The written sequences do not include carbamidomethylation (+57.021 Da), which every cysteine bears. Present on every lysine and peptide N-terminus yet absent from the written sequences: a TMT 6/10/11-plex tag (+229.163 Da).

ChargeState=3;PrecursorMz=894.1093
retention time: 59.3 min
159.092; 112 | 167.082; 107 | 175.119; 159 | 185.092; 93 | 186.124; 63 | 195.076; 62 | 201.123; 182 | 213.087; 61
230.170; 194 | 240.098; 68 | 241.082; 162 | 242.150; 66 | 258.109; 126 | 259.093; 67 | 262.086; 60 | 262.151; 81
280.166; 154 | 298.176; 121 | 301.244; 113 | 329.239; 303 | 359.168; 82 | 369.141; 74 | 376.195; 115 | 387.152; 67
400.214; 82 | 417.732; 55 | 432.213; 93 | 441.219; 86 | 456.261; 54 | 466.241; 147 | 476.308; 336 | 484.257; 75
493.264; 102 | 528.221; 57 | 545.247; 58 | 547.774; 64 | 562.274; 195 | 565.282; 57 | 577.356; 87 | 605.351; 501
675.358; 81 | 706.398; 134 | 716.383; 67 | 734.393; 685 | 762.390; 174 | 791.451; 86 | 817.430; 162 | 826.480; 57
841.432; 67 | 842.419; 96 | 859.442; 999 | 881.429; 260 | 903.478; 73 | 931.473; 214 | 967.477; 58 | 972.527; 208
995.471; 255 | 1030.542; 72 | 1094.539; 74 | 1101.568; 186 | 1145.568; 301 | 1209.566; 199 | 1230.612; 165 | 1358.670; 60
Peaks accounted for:
159.092	immonium W
167.082	PS-H2O internal
175.119	y1
185.092	PS internal
201.123	SL internal
230.170	cleaved tag
240.098	QE-H2O internal
241.082	EE-H2O internal
242.150	LQ internal
258.109	QE internal
259.093	EE internal
262.086	M(ox)N internal
262.151	y2
280.166	LPS-H2O internal
298.176	LPS internal
301.244	a1
329.239	b1
359.168	y3-NH3
369.141	QEE-H2O internal
376.195	y3
387.152	QEE internal
476.308	b2
484.257	PSLW internal
545.247	y4-NH3
562.274	y4
577.356	a3
605.351	b3
675.358	y5
706.398	a4
716.383	b4-H2O
734.393	b4
762.390	y6
817.430	b5-CH4SO
841.432	y7-H2O
842.419	y7-NH3
859.442	y7
881.429	b5
931.473	b6-CH4SO
967.477	a6
972.527	y8
995.471	b6
1030.542	b7-CH4SO
1094.539	b7
1101.568	y9
1145.568	b8-CH4SO
1209.566	b8
1230.612	y10
1358.670	y11
Suggested sequence: VFEEM(ox)NVDLQEELPSLWNSR
ID confidence: 99%
Runners-up: none close
Calculated monoisotopic mass: 2679.3053 Da
Mass error: +0.3 ppm
Matched intensity: 87%
Cleavages seen: 19 of 19
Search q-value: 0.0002
Source protein: Myc box-dependent-interacting protein 1 (Bin1, O08839)
Taxon: Rattus norvegicus
Observed mass: 2679.306 Da
Order taken from the database: none

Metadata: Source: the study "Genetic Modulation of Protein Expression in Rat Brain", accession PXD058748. The sample derives from Rattus norvegicus. Conditions of this sample: material: whole brain. The protease used was trypsin. The instrument was Orbitrap Fusion, and the fragmentation method was HCD.